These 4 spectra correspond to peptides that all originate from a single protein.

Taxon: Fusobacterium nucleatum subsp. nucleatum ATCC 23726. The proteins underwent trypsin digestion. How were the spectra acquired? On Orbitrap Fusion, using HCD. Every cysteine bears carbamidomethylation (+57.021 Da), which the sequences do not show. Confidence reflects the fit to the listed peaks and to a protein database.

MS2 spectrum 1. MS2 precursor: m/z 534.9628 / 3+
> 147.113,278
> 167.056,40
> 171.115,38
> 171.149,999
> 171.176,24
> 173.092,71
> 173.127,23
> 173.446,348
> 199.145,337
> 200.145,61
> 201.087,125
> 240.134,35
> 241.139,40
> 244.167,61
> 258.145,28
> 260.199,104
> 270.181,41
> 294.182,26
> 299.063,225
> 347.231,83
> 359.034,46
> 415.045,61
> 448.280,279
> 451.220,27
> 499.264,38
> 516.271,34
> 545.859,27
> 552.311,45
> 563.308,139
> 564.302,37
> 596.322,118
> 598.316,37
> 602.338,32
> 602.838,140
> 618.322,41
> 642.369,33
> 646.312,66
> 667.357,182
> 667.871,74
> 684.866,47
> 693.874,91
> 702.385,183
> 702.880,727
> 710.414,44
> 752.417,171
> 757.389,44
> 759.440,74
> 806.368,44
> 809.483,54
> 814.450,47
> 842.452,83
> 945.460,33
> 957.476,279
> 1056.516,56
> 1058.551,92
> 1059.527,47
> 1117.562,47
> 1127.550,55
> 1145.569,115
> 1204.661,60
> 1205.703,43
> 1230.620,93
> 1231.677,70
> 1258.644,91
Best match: VVAETSTRPVN(deam)TSIK
Assignment confidence: 0.99
Peaks accounted for:
ion	m/z
y1	147.11
int. VA	171.12
a2	171.15
int. AE-CO	173.09
b2	199.15
int. AE	201.09
y2	260.20
b3	270.18
y3	347.23
y4	448.28
y10^2	552.31
y5	563.31
y11^2	602.84
y12^2	667.36
y13-H2O^2	693.87
y13^2	702.88
y14^2	752.42
y7	759.44
y11	1204.66

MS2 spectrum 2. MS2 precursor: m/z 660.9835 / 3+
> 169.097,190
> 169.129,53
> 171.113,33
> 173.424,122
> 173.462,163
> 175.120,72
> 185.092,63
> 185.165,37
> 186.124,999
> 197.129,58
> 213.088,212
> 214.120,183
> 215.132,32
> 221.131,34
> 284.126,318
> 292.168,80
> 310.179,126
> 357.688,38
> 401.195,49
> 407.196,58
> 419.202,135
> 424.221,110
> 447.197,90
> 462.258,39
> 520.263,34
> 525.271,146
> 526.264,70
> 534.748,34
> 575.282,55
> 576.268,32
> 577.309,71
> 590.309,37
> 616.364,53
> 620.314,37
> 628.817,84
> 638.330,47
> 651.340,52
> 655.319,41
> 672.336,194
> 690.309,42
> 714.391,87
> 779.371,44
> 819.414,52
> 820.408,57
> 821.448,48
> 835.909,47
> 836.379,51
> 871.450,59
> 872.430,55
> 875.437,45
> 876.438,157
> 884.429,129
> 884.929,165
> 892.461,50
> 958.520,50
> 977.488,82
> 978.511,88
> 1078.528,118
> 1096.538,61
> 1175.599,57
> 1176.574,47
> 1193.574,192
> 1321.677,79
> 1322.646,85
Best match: NVPDAYKN(deam)TTGFFTNYK
Assignment confidence: 0.98
Peaks accounted for:
ion	m/z
int. PD-CO	185.09
a2	186.12
int. VP	197.13
int. PD	213.09
b2	214.12
int. PDA	284.13
y2-H2O	292.17
y2	310.18
y6-H2O^2	401.20
y3-NH3	407.20
y3	424.22
y4	525.27
b12^2	655.32
y5	672.34
b14^2	779.37
y6	819.41
y14^2	835.91
b15^2	836.38
y7	876.44
y15^2	884.43
y15^2 M+1	884.93
y8	977.49
y9	1078.53
y10	1193.57
y11	1321.68

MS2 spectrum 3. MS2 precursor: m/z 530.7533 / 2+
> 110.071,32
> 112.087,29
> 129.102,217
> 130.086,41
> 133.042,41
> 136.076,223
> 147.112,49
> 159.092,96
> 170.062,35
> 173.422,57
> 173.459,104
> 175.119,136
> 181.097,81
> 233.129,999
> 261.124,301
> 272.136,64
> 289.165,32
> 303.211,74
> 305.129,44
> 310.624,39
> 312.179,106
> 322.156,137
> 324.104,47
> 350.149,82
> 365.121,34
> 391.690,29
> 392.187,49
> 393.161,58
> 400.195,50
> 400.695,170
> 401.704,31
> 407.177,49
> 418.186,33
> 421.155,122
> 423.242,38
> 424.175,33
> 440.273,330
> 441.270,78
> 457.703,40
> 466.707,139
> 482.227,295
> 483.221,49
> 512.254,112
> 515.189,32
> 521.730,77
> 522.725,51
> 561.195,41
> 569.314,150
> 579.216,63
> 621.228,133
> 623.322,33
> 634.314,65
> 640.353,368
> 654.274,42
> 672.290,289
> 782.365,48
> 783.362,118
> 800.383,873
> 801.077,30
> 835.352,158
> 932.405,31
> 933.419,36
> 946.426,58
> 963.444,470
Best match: PYCAEHRK
Assignment confidence: 0.99
Peaks accounted for:
ion	m/z
immonium H	110.07
immonium R-NH3	112.09
y1-H2O	129.10
y1-NH3	130.09
immonium C(cam)	133.04
immonium Y	136.08
y1	147.11
a2	233.13
b2	261.12
y2	303.21
int. YC	324.10
y6-H2O^2	391.69
a3	393.16
y6^2	400.70
b3	421.16
y3-NH3	423.24
y3	440.27
b7^2	457.70
y7^2	482.23
y4	569.31
b5	621.23
y5-NH3	623.32
y5	640.35
y6-H2O	782.37
y6-NH3	783.36
y6	800.38
y7-NH3	946.43
y7	963.44

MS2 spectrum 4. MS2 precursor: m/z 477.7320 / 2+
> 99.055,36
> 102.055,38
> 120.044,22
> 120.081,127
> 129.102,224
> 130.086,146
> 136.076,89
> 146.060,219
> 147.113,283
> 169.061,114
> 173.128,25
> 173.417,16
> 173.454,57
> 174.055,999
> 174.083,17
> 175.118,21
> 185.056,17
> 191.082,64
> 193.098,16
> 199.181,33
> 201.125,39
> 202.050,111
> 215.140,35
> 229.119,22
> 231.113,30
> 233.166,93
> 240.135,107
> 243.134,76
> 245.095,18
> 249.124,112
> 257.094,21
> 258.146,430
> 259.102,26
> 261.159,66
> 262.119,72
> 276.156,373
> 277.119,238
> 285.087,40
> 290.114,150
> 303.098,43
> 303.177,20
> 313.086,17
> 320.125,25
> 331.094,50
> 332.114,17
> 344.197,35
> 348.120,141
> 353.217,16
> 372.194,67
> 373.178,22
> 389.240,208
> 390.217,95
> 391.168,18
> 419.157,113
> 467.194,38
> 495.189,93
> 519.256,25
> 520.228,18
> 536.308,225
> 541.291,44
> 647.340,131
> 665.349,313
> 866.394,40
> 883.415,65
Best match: AW(diox)EFIEK
Assignment confidence: 0.90
Peaks accounted for:
ion	m/z
immonium E	102.06
immonium F	120.08
y1-H2O	129.10
y1-NH3	130.09
y1	147.11
int. IE-CO	215.14
int. FI-CO	233.17
int. IE	243.13
int. EF-CO	249.12
y2-H2O	258.15
int. FI	261.16
a2	262.12
y2	276.16
int. EF	277.12
b2	290.11
int. W(diox)E-CO	320.13
int. W(diox)E	348.12
y3	389.24
b3	419.16
int. W(diox)EF	495.19
y4	536.31
y5-H2O	647.34
y5	665.35
y6-NH3	866.39
y6	883.42

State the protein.
ABC transporter, solute-binding protein (HMPREF0397_0709, D5RBX4).

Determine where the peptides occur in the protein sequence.
NVPDAYKNTTGFFTNYK (118-134), AWEFIEK (204-210), VVAETSTRPVNTSIK (299-313), PYCAEHRK (333-340).

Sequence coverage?
47 of its 352 residues (13%).